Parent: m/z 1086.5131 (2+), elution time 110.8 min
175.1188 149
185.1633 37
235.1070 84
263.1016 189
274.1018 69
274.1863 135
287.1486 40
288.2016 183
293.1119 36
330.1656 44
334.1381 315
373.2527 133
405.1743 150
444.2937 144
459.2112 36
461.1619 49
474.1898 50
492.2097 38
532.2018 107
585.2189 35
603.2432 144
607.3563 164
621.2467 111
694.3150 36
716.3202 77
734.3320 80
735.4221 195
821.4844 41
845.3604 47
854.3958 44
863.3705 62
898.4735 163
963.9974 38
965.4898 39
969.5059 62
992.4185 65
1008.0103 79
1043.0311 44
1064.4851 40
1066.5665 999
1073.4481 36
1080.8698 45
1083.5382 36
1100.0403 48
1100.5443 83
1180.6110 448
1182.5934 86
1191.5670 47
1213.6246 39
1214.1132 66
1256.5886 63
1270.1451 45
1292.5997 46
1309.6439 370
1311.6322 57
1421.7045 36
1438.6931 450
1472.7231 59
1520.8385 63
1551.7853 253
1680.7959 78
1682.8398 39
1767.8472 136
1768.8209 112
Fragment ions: y1 +R at 175.1188, y2 +V at 274.1863, y3 +V at 373.2527, y4 +A at 444.2937, y5 +Y at 607.3563, y6 +Q at 735.4221, y7 +Y at 898.4735, y8 +A at 969.5059, y9 +P at 1066.5665, y10 +N at 1180.6110, y11 +E at 1309.6439, y12 +E at 1438.6931, y13 +L at 1551.7853, y14 +E at 1680.7959, y15 +S at 1767.8472, b2 +DF at 263.1016, b3 +A at 334.1381, b4 +A at 405.1743, b5 +S at 492.2097, b6 +E at 621.2467, b7 +L at 734.3320, b8 +E at 863.3705, b9 +E at 992.4185, b5-H2O at 474.1898, b6-H2O at 603.2432, b7-H2O at 716.3202, b8-H2O at 845.3604, a2 at 235.1070, internal-SEL at 330.1656, internal-PAYQYA at 694.3150
Proposed sequence: DFAASELEENPAYQYAVVR
Chance of being right: 99%
Calculated monoisotopic mass: 2171.0171 Da
Intensity explained: 74%
Protein: Glucose-6-phosphate isomerase (pgi, A0ABM5M0D8)
Neutral mass: 2171.012 Da

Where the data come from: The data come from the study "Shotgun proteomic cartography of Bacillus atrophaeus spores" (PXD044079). The sample was prepared from Bacillus atrophaeus ATCC 9372. Recorded for this sample: strain: ATCC 9372; material: spores; extract: SDS-PAGE single band, trypsin digest. Digest: trypsin. Instrument of acquisition: Q Exactive HF.